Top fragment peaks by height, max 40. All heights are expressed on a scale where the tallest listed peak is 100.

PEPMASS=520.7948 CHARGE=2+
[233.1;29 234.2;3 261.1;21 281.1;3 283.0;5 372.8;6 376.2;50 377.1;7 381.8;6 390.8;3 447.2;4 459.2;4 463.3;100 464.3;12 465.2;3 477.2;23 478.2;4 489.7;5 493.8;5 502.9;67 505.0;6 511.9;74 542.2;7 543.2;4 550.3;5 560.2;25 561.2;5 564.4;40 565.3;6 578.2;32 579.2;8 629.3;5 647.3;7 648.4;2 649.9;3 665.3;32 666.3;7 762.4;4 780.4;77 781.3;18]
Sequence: FIDTTSK[+229.1629], almost certain
Mods: a TMT 6/10/11-plex tag on K7; Chemical formula: C44[13C]4H78N9[15N]O15; Calculated monoisotopic mass: 1039.5753 Da; Precursor error: -0.2 ppm; Explained intensity: 79%; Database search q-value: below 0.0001; Observed mass: 1039.575 Da; Residues whose order the peaks leave open: D3-T4, S6-K7
Ions assigned:
- y(2), 463.3
- y(3), 564.4
- y(5), 780.4
- y(5)^2, 390.8
- y(6)^2, 447.2
- b(2), 261.1
- b(4), 477.2
- b(5), 578.2
- y(5)-18, 762.4
- b(4)-18, 459.2
- b(5)-18, 560.2
- a(2), 233.1
- a(5), 550.3
- y(1) or b(3), 376.2
- y(4) or b(6), 665.3
- p-18^2, 511.9
- y(2) iso1, 464.3
- b(4) iso1, 478.2
- b(5)-18 iso1, 561.2
- y(3) iso1, 565.3
- b(5) iso1, 579.2
- y(5) iso1, 781.3

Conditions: The sample comes from Homo sapiens. Digestion: trypsin. Spectra were acquired by CID fragmentation; the instrument was Orbitrap Fusion Lumos. Expect fragment mass errors of up to 0.5 m/z.